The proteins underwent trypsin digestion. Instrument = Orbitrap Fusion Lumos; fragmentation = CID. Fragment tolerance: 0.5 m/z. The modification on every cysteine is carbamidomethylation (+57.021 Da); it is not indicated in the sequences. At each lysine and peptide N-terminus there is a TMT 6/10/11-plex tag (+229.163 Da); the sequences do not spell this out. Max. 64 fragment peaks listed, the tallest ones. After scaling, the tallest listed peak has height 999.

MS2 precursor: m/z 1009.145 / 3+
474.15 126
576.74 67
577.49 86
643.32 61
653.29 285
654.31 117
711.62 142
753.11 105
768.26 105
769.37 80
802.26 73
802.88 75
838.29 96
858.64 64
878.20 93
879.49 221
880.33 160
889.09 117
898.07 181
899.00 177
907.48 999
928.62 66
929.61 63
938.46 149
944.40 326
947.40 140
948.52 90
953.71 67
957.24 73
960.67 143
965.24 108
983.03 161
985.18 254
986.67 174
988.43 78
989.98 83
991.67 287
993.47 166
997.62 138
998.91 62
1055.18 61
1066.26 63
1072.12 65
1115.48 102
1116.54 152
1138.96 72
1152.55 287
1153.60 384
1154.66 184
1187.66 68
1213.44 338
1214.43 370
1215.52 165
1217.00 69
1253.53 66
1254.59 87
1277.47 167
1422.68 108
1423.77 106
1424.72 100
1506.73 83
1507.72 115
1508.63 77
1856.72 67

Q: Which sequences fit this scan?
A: DEPPPLS[Phospho]PAPLT[Phospho]PATPSSLDPFFSR
Probability correct: 95%

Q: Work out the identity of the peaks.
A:
| m/z | ion |
|---|---|
| 474.15 | b(2) |
| 576.74 | y(10)++ |
| 653.29 | y(5) |
| 654.31 | y(5) 13C |
| 711.62 | y(13)++ |
| 753.11 | y(14)-H3PO4++ |
| 768.26 | y(6) |
| 838.29 | b(14)-H3PO4++ |
| 878.20 | b(14)-H2O++ or b(6) |
| 898.07 | y(16)-H2O++ |
| 928.62 | b(15)-H2O++ |
| 947.40 | b(7)-H3PO4 |
| 948.52 | b(7)-H3PO4 13C |
| 1115.48 | b(9)-H3PO4 |
| 1152.55 | y(10) |
| 1213.44 | b(9) |
| 1253.53 | y(11) |
| 1506.73 | b(12)-H3PO4 |

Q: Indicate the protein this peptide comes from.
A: E3 ubiquitin-protein ligase HUWE1 (HUWE1, Q7Z6Z7), residues 3913 to 3937.

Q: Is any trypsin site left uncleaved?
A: Missed sites: 0.

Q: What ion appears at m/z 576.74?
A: At m/z 576.74 the ion is y(10)++, which denotes the last 10 residues (PSSLDPFFSR), charge 2+.